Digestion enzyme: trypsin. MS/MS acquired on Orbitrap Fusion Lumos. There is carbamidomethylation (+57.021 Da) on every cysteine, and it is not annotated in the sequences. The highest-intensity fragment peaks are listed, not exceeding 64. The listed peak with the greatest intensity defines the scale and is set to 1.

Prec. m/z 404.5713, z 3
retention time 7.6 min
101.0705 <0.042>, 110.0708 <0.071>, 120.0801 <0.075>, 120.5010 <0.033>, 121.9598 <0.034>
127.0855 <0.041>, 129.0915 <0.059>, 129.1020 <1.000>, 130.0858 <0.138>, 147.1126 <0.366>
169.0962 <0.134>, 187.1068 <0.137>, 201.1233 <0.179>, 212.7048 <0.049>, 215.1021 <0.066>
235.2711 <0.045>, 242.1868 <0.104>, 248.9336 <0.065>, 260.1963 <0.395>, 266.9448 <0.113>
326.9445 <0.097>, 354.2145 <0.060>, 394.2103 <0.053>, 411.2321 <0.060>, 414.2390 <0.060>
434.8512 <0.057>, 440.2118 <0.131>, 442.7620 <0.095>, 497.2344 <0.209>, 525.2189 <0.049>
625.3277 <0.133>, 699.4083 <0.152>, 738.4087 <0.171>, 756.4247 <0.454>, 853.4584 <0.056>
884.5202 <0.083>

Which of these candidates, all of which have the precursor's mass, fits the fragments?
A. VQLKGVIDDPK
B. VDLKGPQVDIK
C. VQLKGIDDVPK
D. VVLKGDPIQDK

Best fit: B
Ion matches (b and y): 1 for A, 8 for B, 1 for C and 1 for D.

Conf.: 95%
Peaks accounted for: 101.0705 -> imm. Q; 129.1020 -> y1-H2O; 130.0858 -> y1-NH3; 147.1126 -> y1; 187.1068 -> a2; 215.1021 -> b2; 242.1868 -> y2-H2O; 260.1963 -> y2; 411.2321 -> KGPQ internal; 440.2118 -> PQVD internal; 442.7620 -> y8^2; 699.4083 -> y6; 738.4087 -> b7; 756.4247 -> y7; 884.5202 -> y8